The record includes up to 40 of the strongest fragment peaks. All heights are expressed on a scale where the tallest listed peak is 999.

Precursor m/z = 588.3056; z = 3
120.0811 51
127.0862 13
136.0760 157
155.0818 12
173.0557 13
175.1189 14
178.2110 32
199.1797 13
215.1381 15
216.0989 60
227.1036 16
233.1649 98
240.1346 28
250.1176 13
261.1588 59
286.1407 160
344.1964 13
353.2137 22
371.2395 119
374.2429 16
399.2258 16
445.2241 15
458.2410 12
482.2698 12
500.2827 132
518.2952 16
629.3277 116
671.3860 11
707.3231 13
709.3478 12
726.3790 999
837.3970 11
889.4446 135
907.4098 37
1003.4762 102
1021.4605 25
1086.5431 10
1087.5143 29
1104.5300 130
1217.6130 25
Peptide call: GDLLFLTNYPEEPVR
Match probability: 0.99
Precursor mass error: +0.7 ppm
Share of listed intensity explained: 90%
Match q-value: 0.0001
Ion assignments:
726.38,y6
286.14,b3
136.08,Imm-Y
889.44,y7
500.28,y4
1104.53,y9
371.24,y3
629.33,y5
1003.48,y8
233.16,int. LF-CO
216.10,int. TN
261.16,int. LF
120.08,Imm-F
1087.51,y9-NH3
1217.61,y10
374.24,int. LLF
227.10,int. PE
399.23,b4
445.22,y7 2+
215.14,int. LT
175.12,y1
173.06,b2
709.35,y6-NH3
482.27,y4-H2O

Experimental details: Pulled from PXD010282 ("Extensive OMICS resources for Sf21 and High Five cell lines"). Species listed for the study: Spodoptera frugiperda and Trichoplusia ni. Sample conditions: strain: High Five; material: cells; extract: tryptic peptides, high pH reversed-phase prefractionated; method: MaxQuant Andromeda peak list, HCD FTMS. Enzyme used for proteolysis: trypsin. These are deconvoluted peaks, so an ion of higher charge, the precursor included, can appear at its 1+ m/z.